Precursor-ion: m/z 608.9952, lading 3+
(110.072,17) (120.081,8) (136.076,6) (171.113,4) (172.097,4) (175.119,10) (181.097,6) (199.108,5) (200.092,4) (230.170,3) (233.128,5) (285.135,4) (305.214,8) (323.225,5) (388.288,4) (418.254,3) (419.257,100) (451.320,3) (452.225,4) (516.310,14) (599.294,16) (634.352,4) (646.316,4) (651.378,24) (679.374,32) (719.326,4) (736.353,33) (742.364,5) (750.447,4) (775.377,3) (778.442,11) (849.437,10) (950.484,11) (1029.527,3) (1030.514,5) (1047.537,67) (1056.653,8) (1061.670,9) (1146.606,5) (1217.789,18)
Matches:
1. [+304.2071]-NPYVPTIHFNYR (prob. 99%)
PTMs: a TMTpro tag on the N-terminus; Molecular formula: C80[13C]7H126N20[15N]2O21; Precursor mass error: -0.3 ppm; Matched intensity: 83%; Protein: Oxygen-dependent coproporphyrinogen-III oxidase, mitochondrial (CPOX, A0A9F2Q3X4); Precursor neutral mass: 1823.964 Da; Residues the ladder does not order: N10-Y11
Annotated peaks: {"110.072": "H immonium", "120.081": "F immonium", "136.076": "Y immonium", "171.113": "int. PT-CO", "175.119": "y1", "181.097": "int. PT-H2O", "199.108": "int. PT", "285.135": "int. HF", "305.214": "tag ion", "419.257": "b1", "452.225": "y3", "516.310": "b2", "599.294": "y4", "651.378": "a3", "679.374": "b3", "719.326": "y5-NH3", "736.353": "y5", "750.447": "a4", "778.442": "b4", "849.437": "y6", "950.484": "y7", "1029.527": "y8-H2O", "1030.514": "y8-NH3", "1047.537": "y8", "1146.606": "y9"}

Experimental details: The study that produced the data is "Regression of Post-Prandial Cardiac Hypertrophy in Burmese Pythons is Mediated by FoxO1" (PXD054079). Sample from Python bivittatus. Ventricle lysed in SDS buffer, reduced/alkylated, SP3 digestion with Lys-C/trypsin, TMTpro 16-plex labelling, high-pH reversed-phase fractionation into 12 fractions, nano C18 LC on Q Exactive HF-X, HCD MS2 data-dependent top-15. Sample details: material: heart ventricle tissue; mixed: pooled feeding timepoints (TMT multiplex). The digest was prepared with trypsin. Instrument for these spectra: Q Exactive HF-X. Processing: isotope clusters collapsed and converted to charge 1; other peaks left as measured.